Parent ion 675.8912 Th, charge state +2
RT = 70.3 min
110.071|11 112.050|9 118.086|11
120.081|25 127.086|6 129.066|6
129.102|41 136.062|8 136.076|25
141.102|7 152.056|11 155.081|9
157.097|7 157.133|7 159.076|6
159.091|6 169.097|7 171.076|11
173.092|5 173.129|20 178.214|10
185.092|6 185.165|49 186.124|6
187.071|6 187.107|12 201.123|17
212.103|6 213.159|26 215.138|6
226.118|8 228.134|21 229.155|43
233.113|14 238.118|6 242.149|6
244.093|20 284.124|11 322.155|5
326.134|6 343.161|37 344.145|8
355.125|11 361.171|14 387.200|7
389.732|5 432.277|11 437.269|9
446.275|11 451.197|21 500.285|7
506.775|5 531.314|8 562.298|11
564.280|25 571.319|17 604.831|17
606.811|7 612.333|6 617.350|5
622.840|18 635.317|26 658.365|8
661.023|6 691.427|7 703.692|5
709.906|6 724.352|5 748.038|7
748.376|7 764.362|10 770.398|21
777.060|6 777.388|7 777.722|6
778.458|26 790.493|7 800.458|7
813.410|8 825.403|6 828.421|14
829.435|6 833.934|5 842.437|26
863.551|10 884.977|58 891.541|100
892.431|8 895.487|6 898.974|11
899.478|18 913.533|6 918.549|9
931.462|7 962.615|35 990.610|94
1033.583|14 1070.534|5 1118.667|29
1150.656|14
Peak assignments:
* 118.086 = y1
* 233.113 = y2
* 361.171 = y3
* 1150.656 = y11
* 201.123 = b2
* 778.458 = b8
* 389.732 = b8^2
* 891.541 = b9
* 446.275 = b9^2
* 990.610 = b10
* 1118.667 = b11
* 617.350 = b12^2
* 343.161 = y3-H2O
* 344.145 = y3-NH3
* 437.269 = b9-H2O^2
* 173.129 = a2
* 863.551 = a9
* 962.615 = a10
Rank 1: TVGPRGPLLVQDV
Estimated probability: 99%
Modified residues: none
Theoretical neutral mass: 1349.7667 Da
Error: +0.8 ppm
Share of listed intensity explained: 32%

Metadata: Species sampled: Homo sapiens. Conditions of this sample: extract: HLA-I bound peptides (immunoprecipitation). The peptides under study were measured in the absence of a protease digestion step. Fragmentation by HCD; spectra measured on Orbitrap Fusion Lumos.